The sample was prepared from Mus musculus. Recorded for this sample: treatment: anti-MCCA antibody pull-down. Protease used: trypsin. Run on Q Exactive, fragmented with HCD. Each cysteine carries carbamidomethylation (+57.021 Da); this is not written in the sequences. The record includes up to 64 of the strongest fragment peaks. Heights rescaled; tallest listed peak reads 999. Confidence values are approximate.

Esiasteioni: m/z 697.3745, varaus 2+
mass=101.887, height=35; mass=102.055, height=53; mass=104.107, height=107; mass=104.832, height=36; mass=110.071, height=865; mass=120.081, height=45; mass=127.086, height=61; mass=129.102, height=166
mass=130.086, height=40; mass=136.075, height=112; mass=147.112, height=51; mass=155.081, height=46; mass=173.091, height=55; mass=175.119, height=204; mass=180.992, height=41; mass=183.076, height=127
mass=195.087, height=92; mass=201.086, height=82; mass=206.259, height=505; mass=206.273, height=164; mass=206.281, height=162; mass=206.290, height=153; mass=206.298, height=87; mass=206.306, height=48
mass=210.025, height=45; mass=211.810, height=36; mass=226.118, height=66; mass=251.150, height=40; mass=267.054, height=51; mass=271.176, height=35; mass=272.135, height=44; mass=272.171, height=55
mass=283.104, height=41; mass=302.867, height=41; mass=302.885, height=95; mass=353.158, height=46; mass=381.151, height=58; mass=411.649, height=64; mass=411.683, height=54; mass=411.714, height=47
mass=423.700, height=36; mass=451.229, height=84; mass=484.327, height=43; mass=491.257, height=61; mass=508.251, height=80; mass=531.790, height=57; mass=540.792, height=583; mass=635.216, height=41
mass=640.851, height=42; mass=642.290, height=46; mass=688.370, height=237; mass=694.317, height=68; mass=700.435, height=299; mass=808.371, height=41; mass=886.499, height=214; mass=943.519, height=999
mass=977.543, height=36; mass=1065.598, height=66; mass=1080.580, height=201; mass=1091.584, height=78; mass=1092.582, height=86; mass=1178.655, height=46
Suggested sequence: (+42.01)-ASLHGGEPTTIIR 0.80
Observed mass: 1392.734 Da
Assignments:
mass=101.887, height=35 = unassigned; mass=102.055, height=53 = imm(E); mass=104.107, height=107 = unassigned; mass=104.832, height=36 = unassigned; mass=110.071, height=865 = imm(H); mass=120.081, height=45 = unassigned; mass=127.086, height=61 = unassigned; mass=129.102, height=166 = unassigned
mass=130.086, height=40 = unassigned; mass=136.075, height=112 = unassigned; mass=147.112, height=51 = unassigned; mass=155.081, height=46 = unassigned; mass=173.091, height=55 = a_2; mass=175.119, height=204 = y_1; mass=180.992, height=41 = unassigned; mass=183.076, height=127 = b_2-H2O
mass=195.087, height=92 = internal HG; mass=201.086, height=82 = b_2; mass=206.259, height=505 = unassigned; mass=206.273, height=164 = unassigned; mass=206.281, height=162 = unassigned; mass=206.290, height=153 = unassigned; mass=206.298, height=87 = unassigned; mass=206.306, height=48 = unassigned
mass=210.025, height=45 = unassigned; mass=211.810, height=36 = unassigned; mass=226.118, height=66 = unassigned; mass=251.150, height=40 = internal LH; mass=267.054, height=51 = unassigned; mass=271.176, height=35 = y_2-NH3; mass=272.135, height=44 = unassigned; mass=272.171, height=55 = unassigned
mass=283.104, height=41 = unassigned; mass=302.867, height=41 = unassigned; mass=302.885, height=95 = unassigned; mass=353.158, height=46 = unassigned; mass=381.151, height=58 = internal HGGE; mass=411.649, height=64 = unassigned; mass=411.683, height=54 = unassigned; mass=411.714, height=47 = unassigned
mass=423.700, height=36 = unassigned; mass=451.229, height=84 = b_4; mass=484.327, height=43 = y_4-H2O; mass=491.257, height=61 = unassigned; mass=508.251, height=80 = b_5; mass=531.790, height=57 = y_10-H2O++; mass=540.792, height=583 = y_10++; mass=635.216, height=41 = unassigned
mass=640.851, height=42 = y_12++; mass=642.290, height=46 = unassigned; mass=688.370, height=237 = p-H2O++; mass=694.317, height=68 = b_7; mass=700.435, height=299 = y_6; mass=808.371, height=41 = unassigned; mass=886.499, height=214 = y_8; mass=943.519, height=999 = y_9
mass=977.543, height=36 = unassigned; mass=1065.598, height=66 = unassigned; mass=1080.580, height=201 = y_10; mass=1091.584, height=78 = unassigned; mass=1092.582, height=86 = unassigned; mass=1178.655, height=46 = unassigned